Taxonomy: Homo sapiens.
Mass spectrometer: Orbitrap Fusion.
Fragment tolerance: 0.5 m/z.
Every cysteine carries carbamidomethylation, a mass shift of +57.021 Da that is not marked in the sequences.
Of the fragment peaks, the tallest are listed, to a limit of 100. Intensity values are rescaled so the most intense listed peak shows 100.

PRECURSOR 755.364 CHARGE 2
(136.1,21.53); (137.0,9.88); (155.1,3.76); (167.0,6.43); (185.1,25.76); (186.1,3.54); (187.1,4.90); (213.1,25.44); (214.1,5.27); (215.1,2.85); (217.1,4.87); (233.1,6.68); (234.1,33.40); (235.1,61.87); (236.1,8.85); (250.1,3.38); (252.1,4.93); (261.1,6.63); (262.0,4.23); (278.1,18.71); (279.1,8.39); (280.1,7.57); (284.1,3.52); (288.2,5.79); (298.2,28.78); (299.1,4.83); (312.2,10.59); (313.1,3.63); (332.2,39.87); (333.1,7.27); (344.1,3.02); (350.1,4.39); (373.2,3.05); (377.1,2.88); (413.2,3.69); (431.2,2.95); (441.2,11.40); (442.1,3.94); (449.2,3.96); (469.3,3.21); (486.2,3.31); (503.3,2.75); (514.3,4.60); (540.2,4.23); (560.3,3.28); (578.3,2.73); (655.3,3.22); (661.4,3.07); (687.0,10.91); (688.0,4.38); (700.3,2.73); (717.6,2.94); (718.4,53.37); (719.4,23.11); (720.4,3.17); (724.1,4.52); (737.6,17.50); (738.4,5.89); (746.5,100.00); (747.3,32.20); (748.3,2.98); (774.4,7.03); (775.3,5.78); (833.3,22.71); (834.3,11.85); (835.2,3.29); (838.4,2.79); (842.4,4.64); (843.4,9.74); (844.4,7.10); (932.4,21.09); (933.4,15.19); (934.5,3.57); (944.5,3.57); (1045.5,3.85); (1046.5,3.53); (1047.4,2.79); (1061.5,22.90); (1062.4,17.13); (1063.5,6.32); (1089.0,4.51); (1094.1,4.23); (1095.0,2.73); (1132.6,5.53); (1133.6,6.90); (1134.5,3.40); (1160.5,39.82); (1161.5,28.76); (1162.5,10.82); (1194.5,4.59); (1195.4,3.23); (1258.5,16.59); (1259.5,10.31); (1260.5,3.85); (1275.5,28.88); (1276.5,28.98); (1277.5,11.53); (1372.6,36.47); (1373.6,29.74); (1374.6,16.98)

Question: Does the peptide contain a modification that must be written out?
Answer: Yes, it has a heavy SILAC label on R13.

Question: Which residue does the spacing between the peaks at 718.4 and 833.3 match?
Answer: The match is aspartate (D): gap 114.9, residue mass 115.0.

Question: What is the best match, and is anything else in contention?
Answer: HPDVEVDGFSELR[Label:13C(6)15N(4)]
Probability correct: 99%

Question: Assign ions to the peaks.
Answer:
167.0,y1-H2O
185.1,y1
217.1,b2-H2O
235.1,b2
298.2,y2
332.2,b3-H2O
350.1,b3
431.2,b4-H2O
449.2,b4
514.3,y4
560.3,b5-H2O
578.3,b5
661.4,y5
687.0,y12++
700.3,y6-H2O
718.4,y6
719.4,y6 13C
746.5,prec-H2O++
774.4,b7-H2O
833.3,y7
834.3,y7 13C
932.4,y8
933.4,y8 13C
1061.5,y9
1062.4,y9 13C
1160.5,y10
1161.5,y10 13C
1194.5,b11-H2O
1195.4,b11-H2O 13C
1258.5,y11-NH3
1259.5,y11-NH3 13C
1275.5,y11
1276.5,y11 13C
1372.6,y12
1373.6,y12 13C

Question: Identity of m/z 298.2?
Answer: m/z 298.2 represents y2, namely the last 2 residues (LR), charge 1+.

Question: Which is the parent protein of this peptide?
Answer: Poly [ADP-ribose] polymerase 1 (PARP1, P09874), residues 66 to 78.

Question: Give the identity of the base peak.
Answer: Assignment for m/z 746.5: prec-H2O++, i.e. the whole peptide after loss of water.

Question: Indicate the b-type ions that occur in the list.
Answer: b2, b3, b4 and b5.